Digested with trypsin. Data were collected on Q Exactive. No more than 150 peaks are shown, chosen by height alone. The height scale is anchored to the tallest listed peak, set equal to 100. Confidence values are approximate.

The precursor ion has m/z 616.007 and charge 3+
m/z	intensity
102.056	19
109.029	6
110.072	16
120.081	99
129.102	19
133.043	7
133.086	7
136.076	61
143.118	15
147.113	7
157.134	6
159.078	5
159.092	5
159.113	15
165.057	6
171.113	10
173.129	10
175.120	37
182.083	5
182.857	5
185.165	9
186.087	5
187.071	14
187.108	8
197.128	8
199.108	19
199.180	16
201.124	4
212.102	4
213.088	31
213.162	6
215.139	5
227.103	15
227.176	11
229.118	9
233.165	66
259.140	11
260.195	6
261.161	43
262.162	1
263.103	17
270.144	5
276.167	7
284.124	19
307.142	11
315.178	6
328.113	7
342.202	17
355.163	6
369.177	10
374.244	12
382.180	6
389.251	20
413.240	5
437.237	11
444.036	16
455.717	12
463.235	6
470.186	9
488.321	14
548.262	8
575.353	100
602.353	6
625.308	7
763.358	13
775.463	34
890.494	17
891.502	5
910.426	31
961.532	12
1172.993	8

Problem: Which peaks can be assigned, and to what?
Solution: 175.120 y1, 276.167 y2, 389.251 y3, 488.321 y4, 575.353 y5, 775.463 y7, 890.494 y8, 961.532 y9, 261.161 b2, 374.244 b3, 602.353 b5, 259.140 y2-NH3, 437.237 y8-NH3++, 233.165 a2, 159.078 DA-CO internal, 159.113 SV-CO internal, 173.129 SI-CO internal, 185.165 VL-CO internal, 187.071 DA internal, 187.108 SV internal, 197.128 LT-H2O internal, 199.180 IL-CO internal, 201.124 SI internal, 213.088 DP internal, 213.162 VL internal, 215.139 LT internal, 227.176 IL internal, 229.118 LD internal, 284.124 PDA internal, 328.113 DPD internal, 342.202 LLD internal, 355.163 PDAA internal, 470.186 PDAAD internal, 120.081 imm(F), 262.162 b2 M+1, 891.502 y8 M+1

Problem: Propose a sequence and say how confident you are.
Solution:
#1 FILLDPDAADSISVLTR, probability 0.99

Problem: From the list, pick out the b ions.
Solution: b2, b3 and b5.

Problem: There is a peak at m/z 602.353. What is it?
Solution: m/z: 602.353 | Ion: b5 | Description: the first 5 residues (FILLD), charge 1+

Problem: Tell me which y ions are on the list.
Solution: y1, y2, y3, y4, y5, y7, y8 and y9.